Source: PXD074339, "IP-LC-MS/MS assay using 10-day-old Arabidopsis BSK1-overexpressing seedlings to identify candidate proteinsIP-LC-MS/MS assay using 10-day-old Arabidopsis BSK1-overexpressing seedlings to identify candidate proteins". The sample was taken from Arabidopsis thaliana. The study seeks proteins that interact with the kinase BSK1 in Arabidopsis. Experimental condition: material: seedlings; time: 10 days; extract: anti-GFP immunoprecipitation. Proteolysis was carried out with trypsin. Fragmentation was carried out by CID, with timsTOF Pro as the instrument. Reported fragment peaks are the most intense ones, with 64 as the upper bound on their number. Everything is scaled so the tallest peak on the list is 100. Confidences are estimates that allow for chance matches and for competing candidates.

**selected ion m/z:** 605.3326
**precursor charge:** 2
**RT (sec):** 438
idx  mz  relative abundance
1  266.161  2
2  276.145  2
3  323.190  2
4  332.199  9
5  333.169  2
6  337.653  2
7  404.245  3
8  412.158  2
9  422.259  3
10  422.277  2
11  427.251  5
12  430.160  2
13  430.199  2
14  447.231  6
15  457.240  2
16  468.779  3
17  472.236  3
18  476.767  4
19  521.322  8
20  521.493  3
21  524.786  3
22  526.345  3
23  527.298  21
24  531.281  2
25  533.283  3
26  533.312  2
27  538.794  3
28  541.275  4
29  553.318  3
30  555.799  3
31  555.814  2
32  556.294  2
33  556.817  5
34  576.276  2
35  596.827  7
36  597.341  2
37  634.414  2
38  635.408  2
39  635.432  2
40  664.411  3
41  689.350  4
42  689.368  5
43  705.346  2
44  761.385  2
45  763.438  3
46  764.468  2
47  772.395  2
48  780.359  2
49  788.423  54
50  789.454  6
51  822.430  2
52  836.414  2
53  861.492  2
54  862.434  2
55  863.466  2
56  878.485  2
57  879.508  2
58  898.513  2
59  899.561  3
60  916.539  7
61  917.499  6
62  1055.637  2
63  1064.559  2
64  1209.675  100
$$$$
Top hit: VGHKVLEDGQK
Estimated confidence: confident
Matched intensity: 67%; Cleavages seen: 7 of 10; Neutral mass: 1208.651 Da; Residues the ladder does not order: H3-K4, G9-K11
Fragment ions:
332.199: y3
447.231: y4
576.276: y5
689.350: y6
788.423: y7
527.298: y9 2+
555.799: y10 2+
422.259: b4
521.322: b5
634.414: b6
763.438: b7
878.485: b8
430.199: y4-NH3
898.513: y8-H2O
276.145: b3-H2O
404.245: b4-H2O
917.499: b9-H2O
266.161: a3
596.827: parent-NH3 2+
1209.675: parent
430.160: internal-EDGQ